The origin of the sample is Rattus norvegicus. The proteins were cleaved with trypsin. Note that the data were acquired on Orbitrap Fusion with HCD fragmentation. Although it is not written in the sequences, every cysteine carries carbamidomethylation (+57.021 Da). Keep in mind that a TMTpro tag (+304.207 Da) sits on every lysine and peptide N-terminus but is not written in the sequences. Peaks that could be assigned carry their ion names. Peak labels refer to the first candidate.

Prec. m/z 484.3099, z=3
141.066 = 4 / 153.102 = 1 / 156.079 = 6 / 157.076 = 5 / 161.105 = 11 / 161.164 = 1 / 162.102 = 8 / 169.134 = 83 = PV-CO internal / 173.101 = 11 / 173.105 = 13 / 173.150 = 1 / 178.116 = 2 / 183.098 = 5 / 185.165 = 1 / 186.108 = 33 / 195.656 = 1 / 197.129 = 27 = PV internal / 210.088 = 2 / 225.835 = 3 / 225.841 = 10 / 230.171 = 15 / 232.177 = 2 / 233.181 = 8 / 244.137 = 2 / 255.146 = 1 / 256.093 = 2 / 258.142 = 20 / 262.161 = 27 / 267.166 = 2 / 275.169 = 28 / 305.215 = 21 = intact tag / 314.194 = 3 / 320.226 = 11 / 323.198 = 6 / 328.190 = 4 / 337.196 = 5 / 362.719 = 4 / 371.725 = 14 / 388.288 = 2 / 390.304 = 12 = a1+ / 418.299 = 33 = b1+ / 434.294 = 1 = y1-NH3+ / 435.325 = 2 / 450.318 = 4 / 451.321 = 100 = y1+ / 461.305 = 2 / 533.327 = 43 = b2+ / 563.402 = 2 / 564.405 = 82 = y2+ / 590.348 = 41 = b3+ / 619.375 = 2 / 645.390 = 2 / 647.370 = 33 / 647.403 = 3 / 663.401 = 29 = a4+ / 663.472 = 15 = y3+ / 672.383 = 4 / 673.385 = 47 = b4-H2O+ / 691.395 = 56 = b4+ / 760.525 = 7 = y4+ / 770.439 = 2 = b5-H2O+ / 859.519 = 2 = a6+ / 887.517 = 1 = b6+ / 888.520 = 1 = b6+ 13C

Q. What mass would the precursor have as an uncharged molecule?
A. First m/z − 1.00728, then × 3: 1449.908 Da.

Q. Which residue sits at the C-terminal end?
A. K, that is, lysine.

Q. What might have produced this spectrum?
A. LDGTPVIK
Confidence: 0.99